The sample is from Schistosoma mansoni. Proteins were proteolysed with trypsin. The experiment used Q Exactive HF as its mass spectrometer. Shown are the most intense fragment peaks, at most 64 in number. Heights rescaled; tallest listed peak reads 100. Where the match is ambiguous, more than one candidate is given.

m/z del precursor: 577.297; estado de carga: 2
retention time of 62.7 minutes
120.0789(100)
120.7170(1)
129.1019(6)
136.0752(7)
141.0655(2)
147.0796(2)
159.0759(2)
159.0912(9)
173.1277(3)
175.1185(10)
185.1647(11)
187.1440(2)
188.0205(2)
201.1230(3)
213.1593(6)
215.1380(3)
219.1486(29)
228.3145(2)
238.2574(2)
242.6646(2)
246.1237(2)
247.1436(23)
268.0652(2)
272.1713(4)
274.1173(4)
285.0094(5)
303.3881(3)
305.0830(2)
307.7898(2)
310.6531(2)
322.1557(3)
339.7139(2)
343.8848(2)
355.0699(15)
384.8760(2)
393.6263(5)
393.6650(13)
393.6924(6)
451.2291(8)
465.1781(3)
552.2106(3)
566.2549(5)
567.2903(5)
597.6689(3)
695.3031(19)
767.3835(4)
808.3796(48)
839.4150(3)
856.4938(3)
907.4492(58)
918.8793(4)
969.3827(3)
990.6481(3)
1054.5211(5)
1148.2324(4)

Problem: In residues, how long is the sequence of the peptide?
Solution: Number of residues: 9.

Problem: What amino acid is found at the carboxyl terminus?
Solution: R, arginine.

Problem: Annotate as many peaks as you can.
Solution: 175.1185: y1, 451.2291: y3, 566.2549: y4, 695.3031: y5, 808.3796: y6, 907.4492: y7, 1054.5211: y8, 247.1436: b2, 219.1486: a2, 185.1647: int VL-CO, 213.1593: int VL, 120.0789: immonium F

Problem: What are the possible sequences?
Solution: VFVLEDFER, 99%

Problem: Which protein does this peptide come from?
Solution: Fer-1-related (A0A5K4EP01), residues 1733 to 1741 (other genes whose proteins hold it: 4).

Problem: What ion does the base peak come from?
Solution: Ion immonium F is the peak at m/z 120.0789: the immonium ion of phenylalanine.

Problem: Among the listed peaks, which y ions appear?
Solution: y1, y3, y4, y5, y6, y7 and y8.